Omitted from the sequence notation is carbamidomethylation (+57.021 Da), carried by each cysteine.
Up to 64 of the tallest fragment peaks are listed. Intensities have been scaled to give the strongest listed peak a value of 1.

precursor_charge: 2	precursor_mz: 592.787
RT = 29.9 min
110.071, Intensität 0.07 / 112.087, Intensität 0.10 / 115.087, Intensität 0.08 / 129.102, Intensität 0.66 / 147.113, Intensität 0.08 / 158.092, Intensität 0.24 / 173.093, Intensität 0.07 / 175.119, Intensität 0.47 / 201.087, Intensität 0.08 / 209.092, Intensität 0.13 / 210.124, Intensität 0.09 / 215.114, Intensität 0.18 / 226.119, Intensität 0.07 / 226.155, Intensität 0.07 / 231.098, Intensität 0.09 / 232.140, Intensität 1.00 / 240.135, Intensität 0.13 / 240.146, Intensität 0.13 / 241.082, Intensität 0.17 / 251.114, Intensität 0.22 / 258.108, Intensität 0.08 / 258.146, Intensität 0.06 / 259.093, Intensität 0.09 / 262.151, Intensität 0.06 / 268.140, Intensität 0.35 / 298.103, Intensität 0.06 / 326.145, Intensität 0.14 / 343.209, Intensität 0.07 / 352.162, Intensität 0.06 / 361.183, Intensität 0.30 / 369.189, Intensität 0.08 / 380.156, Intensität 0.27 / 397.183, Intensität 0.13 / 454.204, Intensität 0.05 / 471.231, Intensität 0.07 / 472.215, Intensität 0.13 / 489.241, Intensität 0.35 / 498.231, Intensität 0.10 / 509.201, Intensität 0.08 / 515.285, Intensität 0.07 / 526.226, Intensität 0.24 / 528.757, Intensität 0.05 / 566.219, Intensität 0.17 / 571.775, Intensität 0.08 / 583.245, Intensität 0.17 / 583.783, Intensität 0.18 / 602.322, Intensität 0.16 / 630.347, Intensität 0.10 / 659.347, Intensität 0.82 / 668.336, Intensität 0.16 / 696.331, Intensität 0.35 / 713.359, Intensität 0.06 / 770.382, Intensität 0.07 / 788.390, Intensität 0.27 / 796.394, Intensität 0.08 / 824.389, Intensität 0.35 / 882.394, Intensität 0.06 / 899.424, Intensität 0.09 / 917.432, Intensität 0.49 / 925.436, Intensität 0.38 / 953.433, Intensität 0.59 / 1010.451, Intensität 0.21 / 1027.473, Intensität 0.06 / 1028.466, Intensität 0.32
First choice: (-17.03)-QREEGLQEGR (confidence 99%)
Modified residues: cyclisation to pyroglutamate on the N-terminus | Elemental formula: C47H77N17O19 | Calculated mass: 1183.5582 Da | Protein: Coiled-coil domain-containing protein 177 (CCDC177, Q9NQR7) | Neutral mass: 1183.559 Da
Interpreted peaks: 175.119 = y1, 232.140 = y2, 361.183 = y3, 489.241 = y4, 602.322 = y5, 659.347 = y6, 788.390 = y7, 917.432 = y8, 268.140 = b2, 397.183 = b3, 526.226 = b4, 583.245 = b5, 696.331 = b6, 824.389 = b7, 953.433 = b8, 1010.451 = b9, 158.092 = y1-NH3, 215.114 = y2-NH3, 471.231 = y4-H2O, 472.215 = y4-NH3, 770.382 = y7-H2O, 899.424 = y8-H2O, 528.757 = y9-NH3++, 251.114 = b2-NH3, 380.156 = b3-NH3, 509.201 = b4-NH3, 566.219 = b5-NH3, 240.146 = a2, 369.189 = a3, 498.231 = a4, 668.336 = a6, 796.394 = a7, 925.436 = a8, 583.783 = precursor-H2O++, 231.098 = int. EE-CO, 241.082 = int. EE-H2O, 258.108 = int. QE, 259.093 = int. EE, 112.087 = Imm-R-NH3

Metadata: The sample under study is from Homo sapiens. Sample details: clinical group: histologically normal; time: adult; material: frontal cortex; extract: basic reversed-phase peptide fractionation; method: basic reversed-phase fractionation, LTQ Orbitrap Elite; fraction: 01. Proteins were proteolysed with trypsin. Fragmentation mode: HCD.